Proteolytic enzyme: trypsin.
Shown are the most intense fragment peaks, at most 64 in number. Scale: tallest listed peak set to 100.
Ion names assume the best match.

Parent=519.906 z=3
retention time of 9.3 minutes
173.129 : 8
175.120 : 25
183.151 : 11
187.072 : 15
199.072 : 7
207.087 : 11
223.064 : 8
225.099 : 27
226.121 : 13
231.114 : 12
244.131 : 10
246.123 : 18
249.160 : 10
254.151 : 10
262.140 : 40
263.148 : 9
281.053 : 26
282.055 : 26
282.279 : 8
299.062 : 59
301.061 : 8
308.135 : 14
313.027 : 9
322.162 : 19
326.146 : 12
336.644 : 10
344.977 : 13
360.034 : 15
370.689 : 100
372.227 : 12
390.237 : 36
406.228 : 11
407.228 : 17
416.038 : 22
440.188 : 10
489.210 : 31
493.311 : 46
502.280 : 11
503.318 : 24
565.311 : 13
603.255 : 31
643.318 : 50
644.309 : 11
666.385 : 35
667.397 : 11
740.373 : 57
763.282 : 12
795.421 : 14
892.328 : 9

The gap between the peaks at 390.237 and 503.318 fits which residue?
Taking the difference yields 113.081, in agreement with leucine or isoleucine (L/I), residue mass 113.084.

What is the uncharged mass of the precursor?
Neutral mass = 3 × (m/z − 1.00728) = 1556.696 Da.

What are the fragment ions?
262.140 y2 +DK, 390.237 y3 +K, 503.318 y4 +I, 666.385 y5 +Y, 795.421 y6 +E, 225.099 b2 +HS, 326.146 b3 +T, 489.210 b4 +Y, 603.255 b5 +N, 763.282 b6 +C[Carbamidomethyl], 892.328 b7 +E, 244.131 y2-18, 372.227 y3-18, 207.087 b2-18, 308.135 b3-18

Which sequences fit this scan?
HSTYNC[Carbamidomethyl]EYIKDK
Confidence: 0.99